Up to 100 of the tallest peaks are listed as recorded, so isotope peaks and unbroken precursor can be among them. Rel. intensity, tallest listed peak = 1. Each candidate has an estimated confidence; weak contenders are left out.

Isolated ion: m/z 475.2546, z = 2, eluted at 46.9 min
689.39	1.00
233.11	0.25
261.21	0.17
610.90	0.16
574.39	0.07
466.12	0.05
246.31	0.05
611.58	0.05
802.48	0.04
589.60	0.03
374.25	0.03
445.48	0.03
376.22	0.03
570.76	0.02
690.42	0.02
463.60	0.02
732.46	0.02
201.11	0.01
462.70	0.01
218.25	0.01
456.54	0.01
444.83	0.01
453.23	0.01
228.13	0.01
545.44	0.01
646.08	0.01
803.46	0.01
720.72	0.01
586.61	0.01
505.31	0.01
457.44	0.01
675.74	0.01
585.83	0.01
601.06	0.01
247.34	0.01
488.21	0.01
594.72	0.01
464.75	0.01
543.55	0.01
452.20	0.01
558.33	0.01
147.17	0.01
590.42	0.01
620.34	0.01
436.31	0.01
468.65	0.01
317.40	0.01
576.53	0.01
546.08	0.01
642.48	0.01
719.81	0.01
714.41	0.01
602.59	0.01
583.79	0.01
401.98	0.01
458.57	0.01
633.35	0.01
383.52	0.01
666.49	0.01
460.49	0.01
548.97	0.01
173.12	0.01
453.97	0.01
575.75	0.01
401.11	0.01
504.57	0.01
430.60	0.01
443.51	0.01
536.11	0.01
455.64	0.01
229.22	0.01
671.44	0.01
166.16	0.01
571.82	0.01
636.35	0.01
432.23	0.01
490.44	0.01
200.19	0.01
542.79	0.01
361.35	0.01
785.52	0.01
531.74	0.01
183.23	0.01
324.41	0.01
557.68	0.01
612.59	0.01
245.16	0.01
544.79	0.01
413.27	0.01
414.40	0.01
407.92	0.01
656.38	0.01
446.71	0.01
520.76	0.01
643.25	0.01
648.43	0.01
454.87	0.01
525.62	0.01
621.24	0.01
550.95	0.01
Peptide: FLDEAGVAK (99%)
Molecular formula: C43H68N10O14; Calculated mass: 948.4916 Da; Bonds covered: 5 of 8
Interpreted peaks: 374.25 [y(4)]; 445.48 [y(5)]; 574.39 [y(6)]; 689.39 [y(7)]; 802.48 [y(8)]; 261.21 [b(2)]; 376.22 [b(3)]; 233.11 [a(2)]; 690.42 [y(7) isotope]

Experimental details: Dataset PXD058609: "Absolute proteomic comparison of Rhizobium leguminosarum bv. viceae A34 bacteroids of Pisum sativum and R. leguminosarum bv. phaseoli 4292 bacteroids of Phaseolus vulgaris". Bacteroids purified from nodules, proteins acetone-precipitated, reduced, alkylated, digested with trypsin/Lys-C, spiked with Hi3 Phos B standard; nanoACQUITY UPLC 100 min gradient, LTQ-Orbitrap. Enzyme used for proteolysis: trypsin. The instrument was LTQ Orbitrap, and the fragmentation method was CID. Fragment m/z values are accurate only to about 0.5.